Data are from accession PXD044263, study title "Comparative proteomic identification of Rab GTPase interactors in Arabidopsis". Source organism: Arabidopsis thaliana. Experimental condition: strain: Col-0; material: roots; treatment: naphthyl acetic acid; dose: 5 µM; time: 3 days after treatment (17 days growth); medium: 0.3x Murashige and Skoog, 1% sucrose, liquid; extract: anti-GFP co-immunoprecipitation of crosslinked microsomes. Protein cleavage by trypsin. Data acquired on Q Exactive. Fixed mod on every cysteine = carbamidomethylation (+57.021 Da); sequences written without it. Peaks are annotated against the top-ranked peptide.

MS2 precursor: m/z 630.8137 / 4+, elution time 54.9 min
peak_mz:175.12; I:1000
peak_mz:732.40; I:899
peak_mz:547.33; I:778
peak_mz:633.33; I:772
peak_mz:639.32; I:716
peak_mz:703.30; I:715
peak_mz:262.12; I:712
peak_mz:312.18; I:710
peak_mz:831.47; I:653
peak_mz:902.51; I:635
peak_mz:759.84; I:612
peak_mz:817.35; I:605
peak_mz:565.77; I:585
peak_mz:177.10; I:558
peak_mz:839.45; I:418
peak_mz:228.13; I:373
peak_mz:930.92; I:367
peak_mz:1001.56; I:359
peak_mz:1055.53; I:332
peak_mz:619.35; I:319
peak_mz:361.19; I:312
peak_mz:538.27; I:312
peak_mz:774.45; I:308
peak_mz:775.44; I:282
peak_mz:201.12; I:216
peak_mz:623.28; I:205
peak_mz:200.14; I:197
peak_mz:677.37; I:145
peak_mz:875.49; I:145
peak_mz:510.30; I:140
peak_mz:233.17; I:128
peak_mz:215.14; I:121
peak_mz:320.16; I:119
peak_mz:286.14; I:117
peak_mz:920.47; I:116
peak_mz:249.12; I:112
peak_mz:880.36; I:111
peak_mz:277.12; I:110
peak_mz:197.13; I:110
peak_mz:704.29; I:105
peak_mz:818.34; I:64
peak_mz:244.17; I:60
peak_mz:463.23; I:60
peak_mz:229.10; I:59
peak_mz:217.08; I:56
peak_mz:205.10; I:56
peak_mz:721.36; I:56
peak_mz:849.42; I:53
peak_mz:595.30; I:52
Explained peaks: 175.12: y1; 312.18: y2; 538.27: y4; 639.32: y5; 320.16: y5++; 565.77: y9++; 623.28: y10++; 703.30: y11++; 759.84: y12++; 817.35: y13++; 930.92: y16++; 547.33: b5; 774.45: b8; 201.12: VT internal; 217.08: DT internal; 228.13: IGG internal; 286.14: GLD internal
Assignment: KVTAFIGGLDLCDGRYDTPEHR
ID confidence: 0.99
Not ruled out: none close
PTMs: only the fixed ones; Elemental formula: C109H170N32O35S; Monoisotopic mass: 2519.2227 Da; Bonds covered: 12 of 21; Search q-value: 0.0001